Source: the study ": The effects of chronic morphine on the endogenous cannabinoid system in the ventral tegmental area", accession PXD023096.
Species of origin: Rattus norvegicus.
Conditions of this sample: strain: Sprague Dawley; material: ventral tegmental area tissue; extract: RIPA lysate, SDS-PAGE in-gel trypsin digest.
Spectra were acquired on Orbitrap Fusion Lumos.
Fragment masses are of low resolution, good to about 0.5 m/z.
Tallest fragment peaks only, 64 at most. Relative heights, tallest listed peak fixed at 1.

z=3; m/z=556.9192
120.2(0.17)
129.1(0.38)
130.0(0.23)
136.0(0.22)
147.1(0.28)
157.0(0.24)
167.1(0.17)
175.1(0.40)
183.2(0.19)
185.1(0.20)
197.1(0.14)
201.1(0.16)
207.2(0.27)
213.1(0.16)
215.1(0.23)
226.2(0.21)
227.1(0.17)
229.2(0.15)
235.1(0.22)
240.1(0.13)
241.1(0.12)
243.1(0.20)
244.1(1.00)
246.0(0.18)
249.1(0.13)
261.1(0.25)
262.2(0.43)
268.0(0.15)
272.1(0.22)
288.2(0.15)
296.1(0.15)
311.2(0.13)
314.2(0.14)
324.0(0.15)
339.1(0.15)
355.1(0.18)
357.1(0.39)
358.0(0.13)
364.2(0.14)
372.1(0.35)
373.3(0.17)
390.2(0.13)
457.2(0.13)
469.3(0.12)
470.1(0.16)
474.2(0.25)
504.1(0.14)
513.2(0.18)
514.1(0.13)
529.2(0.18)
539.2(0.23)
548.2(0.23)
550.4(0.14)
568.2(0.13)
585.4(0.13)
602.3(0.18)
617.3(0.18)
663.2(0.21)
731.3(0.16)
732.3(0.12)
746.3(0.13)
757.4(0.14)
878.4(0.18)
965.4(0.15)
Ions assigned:
* 147.1 = y1 +K
* 261.1 = y2 +N
* 390.2 = y3 +E
* 548.2 = y5 +GT
* 663.2 = y6 +D
* 357.1 = b3 +IDQ
* 617.3 = b5 +LM[+15.9949]
* 129.1 = y1-H2O
* 243.1 = y2-H2O
* 244.1 = y2-NH3
* 372.1 = y3-H2O
* 474.2 = y4-NH3
* 339.1 = b3-H2O
* 201.1 = a2
* 470.1 = b4 or y8++
* 358.0 = b3 13C
Proposed sequence: IDQLM[+15.9949]IEM[+15.9949]DGTENK (near certain)
Modifications: oxidation on M5 and oxidation on M8
From protein: Alpha-enolase (Eno1, P04764)
Residues: 90-103
Organism: Rattus norvegicus
Observed mass: 1667.736 Da
Order not shown by the fragments: I1-Q3, L4-M5, I6-M8, G10-T11